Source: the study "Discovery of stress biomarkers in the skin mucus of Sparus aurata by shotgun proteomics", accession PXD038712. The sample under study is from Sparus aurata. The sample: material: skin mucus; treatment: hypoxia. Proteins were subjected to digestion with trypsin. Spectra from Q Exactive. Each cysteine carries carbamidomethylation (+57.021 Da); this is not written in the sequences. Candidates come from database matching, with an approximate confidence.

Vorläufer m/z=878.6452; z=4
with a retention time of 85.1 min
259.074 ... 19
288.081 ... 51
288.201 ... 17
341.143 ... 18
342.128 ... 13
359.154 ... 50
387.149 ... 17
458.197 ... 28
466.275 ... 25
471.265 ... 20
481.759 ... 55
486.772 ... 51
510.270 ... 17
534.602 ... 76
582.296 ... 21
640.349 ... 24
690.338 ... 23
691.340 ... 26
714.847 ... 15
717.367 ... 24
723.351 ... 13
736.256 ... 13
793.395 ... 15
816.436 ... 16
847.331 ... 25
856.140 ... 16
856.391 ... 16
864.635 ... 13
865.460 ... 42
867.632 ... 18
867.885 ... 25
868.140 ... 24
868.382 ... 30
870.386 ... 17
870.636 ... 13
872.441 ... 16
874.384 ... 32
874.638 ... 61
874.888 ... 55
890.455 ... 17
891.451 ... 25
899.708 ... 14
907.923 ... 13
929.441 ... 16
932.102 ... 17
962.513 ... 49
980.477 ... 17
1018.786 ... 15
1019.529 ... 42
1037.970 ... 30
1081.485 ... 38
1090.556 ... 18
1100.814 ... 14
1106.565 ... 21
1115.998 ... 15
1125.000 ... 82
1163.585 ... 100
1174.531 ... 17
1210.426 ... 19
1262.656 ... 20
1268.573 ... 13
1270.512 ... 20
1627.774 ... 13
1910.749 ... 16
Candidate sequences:
  GREDCTQINSGNYWNDRPCTDRVPSVCVR, 90%
Modified residues: only the fixed ones; Error: -1.7 ppm; Bond coverage: 7 of 28; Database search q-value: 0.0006; Species: Sparus aurata
Annotation: 717.367 y6 | 816.436 y7 | 486.772 y8(2+) | 723.351 y12(2+) | 534.602 y13(3+) | 1018.786 y25(3+) | 458.197 b4 | 847.331 b7 | 1910.749 b16 | 1270.512 b21(2+) | 874.384 precursor-17(4+) | 874.638 precursor-17(4+) M+1 | 874.888 precursor-17(4+) M+2